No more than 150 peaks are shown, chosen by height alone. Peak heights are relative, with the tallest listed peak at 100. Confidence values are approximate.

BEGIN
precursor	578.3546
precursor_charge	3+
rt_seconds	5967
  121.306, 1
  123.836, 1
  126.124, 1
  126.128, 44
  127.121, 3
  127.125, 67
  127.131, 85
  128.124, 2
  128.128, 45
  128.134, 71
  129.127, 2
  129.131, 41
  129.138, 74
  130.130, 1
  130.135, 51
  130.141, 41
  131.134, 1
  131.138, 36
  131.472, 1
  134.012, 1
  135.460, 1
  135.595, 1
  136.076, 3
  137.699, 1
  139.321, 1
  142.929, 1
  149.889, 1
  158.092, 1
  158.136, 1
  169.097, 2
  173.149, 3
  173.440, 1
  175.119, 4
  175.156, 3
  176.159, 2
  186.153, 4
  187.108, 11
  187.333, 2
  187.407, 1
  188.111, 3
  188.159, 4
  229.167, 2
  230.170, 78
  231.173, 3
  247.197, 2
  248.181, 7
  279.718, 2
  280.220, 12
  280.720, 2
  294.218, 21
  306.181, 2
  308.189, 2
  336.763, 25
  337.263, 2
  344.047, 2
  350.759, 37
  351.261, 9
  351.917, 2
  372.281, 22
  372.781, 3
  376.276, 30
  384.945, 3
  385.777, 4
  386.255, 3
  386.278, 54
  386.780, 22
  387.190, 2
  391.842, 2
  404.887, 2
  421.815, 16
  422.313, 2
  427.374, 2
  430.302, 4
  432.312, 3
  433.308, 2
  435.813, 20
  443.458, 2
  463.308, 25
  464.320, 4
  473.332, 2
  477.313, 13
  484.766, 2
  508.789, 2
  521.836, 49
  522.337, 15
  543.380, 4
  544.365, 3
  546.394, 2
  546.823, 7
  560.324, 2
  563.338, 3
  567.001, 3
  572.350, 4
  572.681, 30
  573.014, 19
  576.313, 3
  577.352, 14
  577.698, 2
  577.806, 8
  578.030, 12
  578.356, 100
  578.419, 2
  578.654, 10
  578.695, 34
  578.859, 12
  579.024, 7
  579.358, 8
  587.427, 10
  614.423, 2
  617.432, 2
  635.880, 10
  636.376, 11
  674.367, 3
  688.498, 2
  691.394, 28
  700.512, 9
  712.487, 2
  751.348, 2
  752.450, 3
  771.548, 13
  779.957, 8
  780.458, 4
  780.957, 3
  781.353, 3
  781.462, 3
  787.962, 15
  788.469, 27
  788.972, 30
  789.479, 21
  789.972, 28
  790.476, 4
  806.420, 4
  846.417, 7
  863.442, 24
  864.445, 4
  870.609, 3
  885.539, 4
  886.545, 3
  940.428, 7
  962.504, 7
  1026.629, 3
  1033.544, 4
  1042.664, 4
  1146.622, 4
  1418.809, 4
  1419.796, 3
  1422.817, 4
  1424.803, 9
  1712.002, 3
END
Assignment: [TMT6plex]-K[TMT6plex]LAVGDNNSK[TMT6plex]
Confidence: confident, 99%
Lower-ranked matches: none in contention
Elemental formula: C67[13C]12H136N17[15N]3O22
Monoisotopic mass: 1732.0452 Da
Precursor mass error: -1.8 ppm
Cleavages seen: 8 of 9
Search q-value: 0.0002
Organism: Homo sapiens
Marked peaks: 126.124 reporter ion, 126.128 reporter ion, 127.121 reporter ion, 127.125 reporter ion, 127.131 reporter ion, 128.124 reporter ion, 128.128 reporter ion, 128.134 reporter ion, 129.127 reporter ion, 129.131 reporter ion, 129.138 reporter ion, 130.130 reporter ion, 130.135 reporter ion, 130.141 reporter ion, 131.134 reporter ion, 131.138 reporter ion, 230.170 intact tag, 231.173 intact tag 13C, 294.218 b1++, 350.759 b2++, 351.261 b2++ 13C, 376.276 y1, 386.278 b3++, 386.780 b3++ 13C, 435.813 b4++, 463.308 y2, 464.320 b5++, 521.836 b6++, 522.337 b6++ 13C, 560.324 y3-NH3, 572.350 precursor-H2O+++, 572.681 precursor-NH3+++, 573.014 precursor-NH3+++ 13C, 578.356 precursor+++, 578.695 precursor+++ 13C, 587.427 b1, 635.880 b8++, 636.376 b8++ 13C, 674.367 y4-NH3, 691.394 y4, 700.512 b2, 771.548 b3, 806.420 y5, 846.417 y6-NH3, 863.442 y6, 864.445 y6 13C, 870.609 b4, 962.504 y7, 1033.544 y8, 1042.664 b6, 1146.622 y9

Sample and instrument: The sample under study is from Homo sapiens. The sample: material: lung tissue; clinical group: never-smoker lung adenocarcinoma without EGFR or ALK alteration; extract: tryptic peptides, high-pH reversed-phase fraction, global proteome; fraction: 19. Proteolysis: trypsin. Mass spectrometer: Q Exactive. Fragmentation method: HCD.